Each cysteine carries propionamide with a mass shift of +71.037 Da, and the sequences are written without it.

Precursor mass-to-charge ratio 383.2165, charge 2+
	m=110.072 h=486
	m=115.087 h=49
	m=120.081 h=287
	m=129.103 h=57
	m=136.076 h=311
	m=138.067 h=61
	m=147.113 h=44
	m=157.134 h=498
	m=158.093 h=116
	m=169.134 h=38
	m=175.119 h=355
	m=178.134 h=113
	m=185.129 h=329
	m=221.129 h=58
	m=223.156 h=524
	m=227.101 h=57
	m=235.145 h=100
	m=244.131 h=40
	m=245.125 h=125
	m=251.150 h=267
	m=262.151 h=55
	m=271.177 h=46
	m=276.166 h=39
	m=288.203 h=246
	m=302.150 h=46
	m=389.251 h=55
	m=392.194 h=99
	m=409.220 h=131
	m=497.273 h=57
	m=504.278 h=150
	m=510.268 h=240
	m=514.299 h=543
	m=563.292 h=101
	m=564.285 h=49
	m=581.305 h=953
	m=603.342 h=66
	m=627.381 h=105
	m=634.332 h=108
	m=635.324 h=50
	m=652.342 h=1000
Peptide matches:
1) IAATFSR (prob. 99%)
Elemental formula: C34H56N10O10; Precursor error: +0.5 ppm; Explained intensity: 57%; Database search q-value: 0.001; Precursor neutral mass: 764.418 Da; Order not fixed by the main ion series: none
Peak assignments: 175.119 = y1, 262.151 = y2, 409.220 = y3, 510.268 = y4, 581.305 = y5, 652.342 = y6, 185.129 = b2, 504.278 = b5, 158.093 = y1-NH3, 245.125 = y2-NH3, 392.194 = y3-NH3, 563.292 = y5-H2O, 634.332 = y6-H2O, 157.134 = a2, 244.131 = int(AAT), 120.081 = imm. F

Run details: Digestion was done with trypsin. Acquired on Q Exactive.